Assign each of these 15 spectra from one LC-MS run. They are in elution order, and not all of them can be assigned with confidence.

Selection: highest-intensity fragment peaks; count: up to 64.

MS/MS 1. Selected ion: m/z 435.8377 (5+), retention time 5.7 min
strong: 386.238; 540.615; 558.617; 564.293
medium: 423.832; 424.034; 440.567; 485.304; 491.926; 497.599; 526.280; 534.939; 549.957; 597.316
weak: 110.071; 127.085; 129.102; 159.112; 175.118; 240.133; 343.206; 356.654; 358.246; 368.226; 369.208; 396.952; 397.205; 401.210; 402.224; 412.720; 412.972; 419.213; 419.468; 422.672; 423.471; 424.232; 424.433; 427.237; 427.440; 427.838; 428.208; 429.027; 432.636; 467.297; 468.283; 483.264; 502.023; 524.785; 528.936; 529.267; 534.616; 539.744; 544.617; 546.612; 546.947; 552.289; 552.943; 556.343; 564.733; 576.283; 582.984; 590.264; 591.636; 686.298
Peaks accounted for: 110.071 H immonium; 175.118 y1; 343.206 y6^2+; 358.246 a4; 368.226 b4-H2O; 369.208 b4-NH3; 386.238 b4; 402.224 y10^3+; 440.567 y11^3+; 467.297 b5-H2O; 468.283 b5-NH3; 485.304 b5; 524.785 y9^2+; 540.615 y13^3+; 556.343 b6; 564.293 y14^3+; 597.316 y15^3+
Suggested sequence: KGTVVAEK(+43.01)DRPHEGTRPVR
Confidence: speculative, 35%

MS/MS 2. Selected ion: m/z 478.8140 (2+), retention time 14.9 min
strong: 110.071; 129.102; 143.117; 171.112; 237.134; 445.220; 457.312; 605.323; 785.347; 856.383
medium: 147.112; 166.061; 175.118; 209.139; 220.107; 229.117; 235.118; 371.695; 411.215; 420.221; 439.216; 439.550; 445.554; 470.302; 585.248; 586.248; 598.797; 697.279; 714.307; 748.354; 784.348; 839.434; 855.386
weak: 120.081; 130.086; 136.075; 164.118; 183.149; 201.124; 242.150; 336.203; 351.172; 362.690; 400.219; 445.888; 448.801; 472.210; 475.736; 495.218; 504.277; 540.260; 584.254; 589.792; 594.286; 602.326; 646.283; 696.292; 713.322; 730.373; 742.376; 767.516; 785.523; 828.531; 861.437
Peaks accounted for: none
Suggested sequence: none found

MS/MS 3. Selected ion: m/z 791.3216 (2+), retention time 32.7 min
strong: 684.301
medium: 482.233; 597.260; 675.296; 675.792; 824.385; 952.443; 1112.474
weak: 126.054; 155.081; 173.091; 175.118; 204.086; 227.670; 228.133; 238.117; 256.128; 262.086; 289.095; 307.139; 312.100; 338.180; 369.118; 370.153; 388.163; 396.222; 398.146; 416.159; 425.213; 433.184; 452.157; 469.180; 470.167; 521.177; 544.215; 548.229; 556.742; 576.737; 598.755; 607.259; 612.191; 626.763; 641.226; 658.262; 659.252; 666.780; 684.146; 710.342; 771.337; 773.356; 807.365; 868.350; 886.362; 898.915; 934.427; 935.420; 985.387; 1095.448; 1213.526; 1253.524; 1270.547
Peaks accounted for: 155.081 internal PG; 175.118 y1; 228.133 internal NL; 238.117 internal PGT-H2O; 256.128 internal PGT; 262.086 internal TC(+57.02); 289.095 internal C(+57.02)Q; 312.100 b3; 338.180 y2; 369.118 b4; 416.159 internal PGTC(+57.02); 425.213 y3; 452.157 b5-H2O; 470.167 b5; 482.233 y4; 544.215 internal PGTC(+57.02)Q; 548.229 y9-NH3^2+; 556.742 y9^2+; 597.260 y5; 598.755 y10-NH3^2+; 607.259 y10^2+; 612.191 b6-H2O; 626.763 y11-H2O^2+; 658.262 internal PGTC(+57.02)QN; 675.296 y12-H2O^2+; 675.792 y12-NH3^2+; 684.301 y12^2+; 710.342 y6; 807.365 y7-NH3; 824.385 y7; 934.427 y8-H2O; 935.420 y8-NH3; 952.443 y8; 985.387 b9; 1095.448 y9-NH3; 1112.474 y9; 1213.526 y10; 1253.524 y11-NH3; 1270.547 y11
Suggested sequence: C(+39.99)APGTC(+57.02)QNLDGSYR
Confidence: fair, 75%

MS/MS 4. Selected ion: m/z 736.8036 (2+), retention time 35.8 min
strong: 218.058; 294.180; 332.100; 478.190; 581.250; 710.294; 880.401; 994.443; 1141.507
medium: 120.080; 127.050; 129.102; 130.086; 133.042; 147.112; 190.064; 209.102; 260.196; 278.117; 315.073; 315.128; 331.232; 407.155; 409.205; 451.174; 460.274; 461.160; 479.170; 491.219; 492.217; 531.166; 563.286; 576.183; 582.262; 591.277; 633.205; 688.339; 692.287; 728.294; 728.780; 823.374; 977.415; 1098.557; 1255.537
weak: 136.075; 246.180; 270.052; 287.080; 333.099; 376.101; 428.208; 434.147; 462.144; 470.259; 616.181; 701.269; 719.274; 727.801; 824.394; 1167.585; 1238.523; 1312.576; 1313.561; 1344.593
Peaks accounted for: 120.080 F immonium; 129.102 y1-H2O; 130.086 y1-NH3; 133.042 a1; 147.112 y1; 190.064 a2; 218.058 b2; 294.180 y2; 315.073 b3-NH3; 332.100 b3; 409.205 y3; 451.174 a4; 461.160 b4-H2O; 462.144 b4-NH3; 479.170 b4; 576.183 b5-NH3; 581.250 y5; 633.205 b6-NH3; 692.287 y6-H2O; 710.294 y6; 727.801 precursor-H2O^2+; 728.294 precursor-NH3^2+; 823.374 y7; 880.401 y8; 977.415 y9-NH3; 994.443 y9; 1141.507 y10; 1238.523 y11-NH3; 1312.576 y12
Suggested sequence: C(+57.02)GNFNGLEGDDFK
Confidence: firm, 99%
Error: -7.6 ppm | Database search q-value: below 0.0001 | Organism: Homo sapiens | Specificity: one end was not made by the enzyme

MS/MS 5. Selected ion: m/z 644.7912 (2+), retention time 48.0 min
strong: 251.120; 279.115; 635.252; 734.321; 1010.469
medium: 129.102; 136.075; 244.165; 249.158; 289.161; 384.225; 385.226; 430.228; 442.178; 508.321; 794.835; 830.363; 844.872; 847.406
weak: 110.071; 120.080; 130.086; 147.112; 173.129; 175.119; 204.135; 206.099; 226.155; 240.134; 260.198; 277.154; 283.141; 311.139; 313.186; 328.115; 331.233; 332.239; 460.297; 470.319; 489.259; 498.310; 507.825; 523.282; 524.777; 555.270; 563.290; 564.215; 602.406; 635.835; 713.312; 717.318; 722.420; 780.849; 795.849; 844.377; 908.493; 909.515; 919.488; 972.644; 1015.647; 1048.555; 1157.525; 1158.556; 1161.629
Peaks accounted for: 120.080 F immonium; 136.075 Y immonium; 175.119 y1; 249.158 internal YI-CO; 251.120 a2; 277.154 internal YI; 279.115 b2; 283.141 internal FY-CO; 289.161 y2; 311.139 internal FY; 442.178 b3; 564.215 y4; 635.252 y5; 734.321 y6; 847.406 y7; 1010.469 y8; 1157.525 y9
Suggested sequence: MFYIVAC(+57.02)DNR
Confidence: firm, 99%
Error: -4.8 ppm | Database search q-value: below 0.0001 | Organism: Homo sapiens | Specificity: one end was not made by the enzyme

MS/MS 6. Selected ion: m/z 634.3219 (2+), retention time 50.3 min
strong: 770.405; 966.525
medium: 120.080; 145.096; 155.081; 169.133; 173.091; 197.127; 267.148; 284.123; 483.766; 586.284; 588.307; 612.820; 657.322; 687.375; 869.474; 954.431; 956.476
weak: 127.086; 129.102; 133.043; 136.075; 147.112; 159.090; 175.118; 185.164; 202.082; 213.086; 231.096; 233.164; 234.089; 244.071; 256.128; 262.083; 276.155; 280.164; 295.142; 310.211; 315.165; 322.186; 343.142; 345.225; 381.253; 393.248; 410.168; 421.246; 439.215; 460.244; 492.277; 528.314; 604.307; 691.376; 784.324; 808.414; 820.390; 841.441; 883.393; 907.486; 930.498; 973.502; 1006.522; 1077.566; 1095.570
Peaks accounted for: 120.080 F immonium; 175.118 y1; 267.148 a2; 295.142 b2; 345.225 y3; 410.168 b3; 460.244 y4; 588.307 y5; 687.375 y6; 841.441 y7-NH3; 956.476 y8-NH3; 973.502 y8
Suggested sequence: FFDK(+43.01)VQDLGR
Confidence: fair, 75%

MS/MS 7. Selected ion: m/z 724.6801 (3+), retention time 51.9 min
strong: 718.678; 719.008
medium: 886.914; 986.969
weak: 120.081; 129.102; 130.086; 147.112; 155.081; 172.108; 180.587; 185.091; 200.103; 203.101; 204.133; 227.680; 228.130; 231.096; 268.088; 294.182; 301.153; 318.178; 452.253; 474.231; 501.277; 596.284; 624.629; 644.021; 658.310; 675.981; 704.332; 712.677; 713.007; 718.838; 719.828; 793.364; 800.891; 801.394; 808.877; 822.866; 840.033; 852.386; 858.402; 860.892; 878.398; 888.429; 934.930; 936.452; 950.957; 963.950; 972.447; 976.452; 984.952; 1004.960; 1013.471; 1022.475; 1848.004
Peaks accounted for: 120.081 F immonium; 129.102 y1-H2O; 130.086 y1-NH3; 147.112 y1; 155.081 internal PG; 172.108 a2; 200.103 b2; 204.133 y2; 301.153 b3; 452.253 y4; 474.231 y9-H2O^2+; 718.678 precursor-H2O^3+; 719.008 precursor-NH3^3+; 800.891 y14^2+; 801.394 y14^2+ isotope; 852.386 b16-NH3^2+; 858.402 y15^2+; 860.892 b16^2+; 878.398 y16-NH3^2+; 886.914 y16^2+; 936.452 y17^2+; 976.452 b18-NH3^2+; 984.952 b18^2+; 986.969 y18^2+; 1004.960 b19-NH3^2+; 1013.471 b19^2+; 1022.475 y19^2+
Suggested sequence: QATVGDINTERPGMLDFTGK, carrying a sodium ion in place of a proton (+21.982 Da) at an undetermined site
Confidence: tentative, 40%

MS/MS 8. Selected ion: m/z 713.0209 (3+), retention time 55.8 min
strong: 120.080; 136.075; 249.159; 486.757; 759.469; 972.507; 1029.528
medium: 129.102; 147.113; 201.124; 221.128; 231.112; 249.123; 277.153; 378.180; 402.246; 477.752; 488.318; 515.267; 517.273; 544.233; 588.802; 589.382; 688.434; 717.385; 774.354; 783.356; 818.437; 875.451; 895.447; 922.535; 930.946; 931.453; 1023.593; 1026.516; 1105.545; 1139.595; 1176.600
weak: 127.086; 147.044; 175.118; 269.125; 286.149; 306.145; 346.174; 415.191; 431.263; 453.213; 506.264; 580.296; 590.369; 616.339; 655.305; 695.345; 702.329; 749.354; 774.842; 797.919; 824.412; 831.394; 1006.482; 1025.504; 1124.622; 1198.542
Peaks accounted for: 129.102 y1-H2O; 136.075 Y immonium; 147.113 y1; 249.159 a2; 277.153 b2; 346.174 b3-H2O; 506.264 y4-H2O; 774.354 y13^2+; 818.437 b7-H2O; 824.412 y7; 895.447 y8; 930.946 y16^2+; 931.453 y16^2+ isotope; 1006.482 y9-H2O
Suggested sequence: YISLIYT(-18.01)NYEAGKDDYVK
Confidence: speculative, 15%
Could also be: YIS(-18.01)LIYTNYEAGKDDYVK [speculative, 15%]; YISLIYTNYE(-18.01)AGKDDYVK [speculative, 5%]
Localization is not certain.

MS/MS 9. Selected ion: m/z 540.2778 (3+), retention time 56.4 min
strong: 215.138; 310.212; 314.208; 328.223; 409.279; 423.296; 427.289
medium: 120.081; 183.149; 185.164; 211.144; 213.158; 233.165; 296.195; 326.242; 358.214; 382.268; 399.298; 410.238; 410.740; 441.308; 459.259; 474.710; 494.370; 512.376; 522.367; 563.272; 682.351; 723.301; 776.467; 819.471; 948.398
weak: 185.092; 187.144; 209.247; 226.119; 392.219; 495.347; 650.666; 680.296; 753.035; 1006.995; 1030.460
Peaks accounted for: 120.081 F immonium; 185.164 a2; 213.158 b2; 310.212 b3; 358.214 internal PLF; 423.296 b4; 459.259 internal PLFT; 474.710 y7^2+; 563.272 y4; 723.301 y5
Suggested sequence: VIPLFTPQC(+57.02)GK(+43.01)C(+57.02)R
Confidence: good, 90%
Error: -0.2 ppm | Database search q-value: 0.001

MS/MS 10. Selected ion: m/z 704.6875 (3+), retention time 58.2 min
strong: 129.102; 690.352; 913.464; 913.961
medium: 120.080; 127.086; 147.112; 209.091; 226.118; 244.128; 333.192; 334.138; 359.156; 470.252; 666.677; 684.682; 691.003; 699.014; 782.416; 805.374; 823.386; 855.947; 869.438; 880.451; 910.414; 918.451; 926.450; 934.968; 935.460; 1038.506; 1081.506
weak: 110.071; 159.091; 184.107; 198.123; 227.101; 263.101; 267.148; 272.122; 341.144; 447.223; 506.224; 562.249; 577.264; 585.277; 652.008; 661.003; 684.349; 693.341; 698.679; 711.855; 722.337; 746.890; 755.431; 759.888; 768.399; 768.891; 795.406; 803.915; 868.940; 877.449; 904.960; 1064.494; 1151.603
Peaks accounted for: 110.071 H immonium; 120.080 F immonium; 129.102 y1-H2O; 147.112 y1; 159.091 W immonium; 226.118 b2-H2O; 227.101 b2-NH3; 244.128 b2; 263.101 internal DF; 333.192 y2; 334.138 internal DFA; 341.144 b3-H2O; 359.156 b3; 447.223 internal DFAI; 470.252 y3; 506.224 b4; 577.264 b5; 585.277 y4; 690.352 b6; 698.679 precursor-H2O^3+; 699.014 precursor-NH3^3+; 711.855 y11^2+; 722.337 y5; 759.888 y12-NH3^2+; 768.399 y12^2+; 795.406 y13-NH3^2+; 803.915 y13^2+; 805.374 b7; 823.386 y6; 868.940 y14-NH3^2+; 869.438 y14-NH3^2+ isotope; 877.449 y14^2+; 910.414 y7; 918.451 b8; 926.450 y15-NH3^2+; 934.968 y15^2+; 1064.494 y8-NH3; 1081.506 y8
Suggested sequence: DKDFAIDIIK(+43.01)STHDHWK
Confidence: good, 90%
Error: -1.4 ppm | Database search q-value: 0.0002 | Organism: Homo sapiens

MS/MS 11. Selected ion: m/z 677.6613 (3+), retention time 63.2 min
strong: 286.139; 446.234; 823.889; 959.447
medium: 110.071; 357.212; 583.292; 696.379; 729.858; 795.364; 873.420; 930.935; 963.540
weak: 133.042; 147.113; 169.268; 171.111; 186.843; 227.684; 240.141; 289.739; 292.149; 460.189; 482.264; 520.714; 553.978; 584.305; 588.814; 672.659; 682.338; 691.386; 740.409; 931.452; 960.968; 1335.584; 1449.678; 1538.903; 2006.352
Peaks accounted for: 110.071 H immonium; 133.042 C(cam) immonium; 171.111 b2; 286.139 b3; 292.149 y5^2+; 446.234 y4; 482.264 y9^2+; 583.292 y5; 696.379 y6; 729.858 y13^2+; 823.889 y15^2+; 873.420 y16^2+; 930.935 y17^2+; 959.447 y18^2+; 963.540 y9
Suggested sequence: LGDVGMAELC(+57.02)PGLLHPSSR + a sodium ion in place of a proton (+21.982 Da) (site open)
Confidence: good, 90%
Organism: Homo sapiens

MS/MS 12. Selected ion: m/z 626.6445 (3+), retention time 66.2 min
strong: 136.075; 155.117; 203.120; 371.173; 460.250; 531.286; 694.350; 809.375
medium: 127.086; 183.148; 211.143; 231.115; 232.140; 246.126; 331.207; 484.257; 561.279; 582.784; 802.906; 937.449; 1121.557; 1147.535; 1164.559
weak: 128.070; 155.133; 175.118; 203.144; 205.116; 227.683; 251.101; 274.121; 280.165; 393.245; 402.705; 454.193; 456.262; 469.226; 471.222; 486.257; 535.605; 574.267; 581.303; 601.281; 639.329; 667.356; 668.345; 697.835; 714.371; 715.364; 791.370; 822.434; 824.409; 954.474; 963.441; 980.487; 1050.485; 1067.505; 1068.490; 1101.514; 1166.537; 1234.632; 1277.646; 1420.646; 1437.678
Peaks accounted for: 136.075 Y immonium; 175.118 y1; 183.148 internal PI-CO; 203.120 a2; 211.143 internal PI; 231.115 b2; 232.140 y2; 246.126 internal IC(+57.02)-CO; 274.121 internal IC(+57.02); 331.207 y3; 371.173 internal PIC(+57.02); 460.250 y4; 484.257 internal PIC(+57.02)L; 531.286 y5; 574.267 y10-NH3^2+; 582.784 y10^2+; 601.281 b5; 639.329 y11^2+; 668.345 internal PIC(+57.02)LPS; 694.350 y6; 714.371 b6; 791.370 y7-H2O; 809.375 y7; 824.409 y14^2+; 963.441 y8-NH3; 1050.485 y9-NH3; 1067.505 y9; 1147.535 y10-NH3; 1164.559 y10; 1277.646 y11; 1420.646 y12-NH3; 1437.678 y12
Suggested sequence: VMPIC(+57.02)LPSK(+43.01)DYAEVGR
Confidence: good, 90%
Error: -3.1 ppm | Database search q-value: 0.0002 | Organism: Homo sapiens

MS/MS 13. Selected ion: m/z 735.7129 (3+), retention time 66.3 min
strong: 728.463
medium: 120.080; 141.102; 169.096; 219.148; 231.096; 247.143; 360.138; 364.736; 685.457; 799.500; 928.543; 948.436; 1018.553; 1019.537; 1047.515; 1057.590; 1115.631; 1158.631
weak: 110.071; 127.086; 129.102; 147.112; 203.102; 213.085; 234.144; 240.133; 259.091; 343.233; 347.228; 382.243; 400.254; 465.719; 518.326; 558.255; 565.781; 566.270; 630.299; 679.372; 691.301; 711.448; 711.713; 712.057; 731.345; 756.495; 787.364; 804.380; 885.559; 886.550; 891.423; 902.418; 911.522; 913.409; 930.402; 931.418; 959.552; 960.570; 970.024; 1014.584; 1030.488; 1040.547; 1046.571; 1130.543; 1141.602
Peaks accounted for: 120.080 F immonium; 129.102 y1-H2O; 141.102 internal AP-CO; 147.112 y1; 169.096 internal AP; 203.102 internal TE-CO; 213.085 internal TE-H2O; 219.148 a2; 231.096 internal TE; 234.144 y2; 247.143 b2; 259.091 internal EE; 347.228 y3; 360.138 internal TEE; 364.736 y6^2+; 382.243 internal PLK(+43.01); 400.254 y7^2+; 518.326 y4; 691.301 b7; 728.463 y6; 787.364 b8-NH3; 799.500 y7; 804.380 b8; 891.423 b9; 911.522 y8-NH3; 928.543 y8; 931.418 b10-NH3; 948.436 b10; 1030.488 b11-NH3; 1047.515 b11; 1057.590 y9; 1130.543 b12-H2O; 1141.602 y10-NH3; 1158.631 y10
Suggested sequence: VFSNGADLSGVTEEAPLK(+43.01)LSK
Confidence: good, 90%
Error: -7.1 ppm | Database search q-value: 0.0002 | Organism: Homo sapiens

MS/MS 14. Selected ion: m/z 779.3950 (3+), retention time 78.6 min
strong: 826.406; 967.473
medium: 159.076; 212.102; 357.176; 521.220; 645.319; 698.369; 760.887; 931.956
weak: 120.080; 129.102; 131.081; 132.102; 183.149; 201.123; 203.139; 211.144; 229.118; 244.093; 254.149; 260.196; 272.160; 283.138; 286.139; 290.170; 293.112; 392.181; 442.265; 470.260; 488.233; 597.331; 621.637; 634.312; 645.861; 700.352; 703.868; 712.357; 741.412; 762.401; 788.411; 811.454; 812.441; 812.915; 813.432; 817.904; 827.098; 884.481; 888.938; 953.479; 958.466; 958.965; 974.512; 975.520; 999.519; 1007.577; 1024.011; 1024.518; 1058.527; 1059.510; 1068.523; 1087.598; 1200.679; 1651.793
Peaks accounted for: 131.081 internal SA-CO; 132.102 y1; 159.076 internal SA; 201.123 internal LS; 203.139 y2; 211.144 b2-NH3; 212.102 internal PN; 272.160 y3-H2O; 283.138 internal PNA; 286.139 internal VAD; 290.170 y3; 357.176 internal VADA; 645.861 b13^2+; 760.887 b15^2+; 826.406 b16^2+; 884.481 b9; 931.956 b18^2+; 953.479 y19-NH3^2+; 958.466 b19-H2O^2+; 958.965 b19-NH3^2+; 967.473 b19^2+; 1024.011 b20^2+; 1024.518 b20^2+ isotope; 1058.527 b21-H2O^2+; 1651.793 b16
Suggested sequence: KVADALTNAVAHVDDMPNALSAL
Confidence: good, 90%
Error: -9.0 ppm | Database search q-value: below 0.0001 | Organism: Homo sapiens | Specificity: one end was not made by the enzyme

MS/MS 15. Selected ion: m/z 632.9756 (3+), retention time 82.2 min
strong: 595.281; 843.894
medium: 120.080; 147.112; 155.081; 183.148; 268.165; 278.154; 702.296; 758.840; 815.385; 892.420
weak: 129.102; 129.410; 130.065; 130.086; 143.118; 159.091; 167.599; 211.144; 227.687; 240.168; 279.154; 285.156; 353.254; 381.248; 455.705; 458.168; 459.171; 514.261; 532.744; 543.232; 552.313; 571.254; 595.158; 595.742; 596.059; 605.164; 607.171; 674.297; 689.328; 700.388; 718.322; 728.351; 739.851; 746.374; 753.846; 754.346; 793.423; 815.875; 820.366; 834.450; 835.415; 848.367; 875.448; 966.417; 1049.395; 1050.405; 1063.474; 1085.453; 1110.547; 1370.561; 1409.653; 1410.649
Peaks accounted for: 120.080 F immonium; 129.102 y1-H2O; 130.086 y1-NH3; 147.112 y1; 155.081 internal PG; 183.148 a2; 211.144 b2; 240.168 a3; 268.165 b3; 278.154 y2; 285.156 internal LGN; 353.254 a4; 381.248 b4; 543.232 y9^2+; 552.313 internal PGLLGN; 595.281 y16^3+; 702.296 y12^2+; 758.840 y13^2+; 815.385 y14^2+; 843.894 y15^2+; 892.420 y16^2+; 1085.453 y9
Suggested sequence: LPGLLGNFPGPFEEEMK and a sodium ion in place of a proton (+21.982 Da), position not fixed by the fragments
Confidence: good, 90%
Organism: Homo sapiens

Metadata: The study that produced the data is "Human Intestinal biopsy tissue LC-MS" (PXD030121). The sample originates from Homo sapiens. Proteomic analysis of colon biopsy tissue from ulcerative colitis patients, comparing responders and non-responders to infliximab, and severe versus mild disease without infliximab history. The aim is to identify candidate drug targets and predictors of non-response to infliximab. Experimental condition: material: colon biopsy tissue; clinical group: severe ulcerative colitis; treatment: none (no infliximab history). The enzyme used for digestion was trypsin. These are HCD spectra acquired on Orbitrap Exploris 480.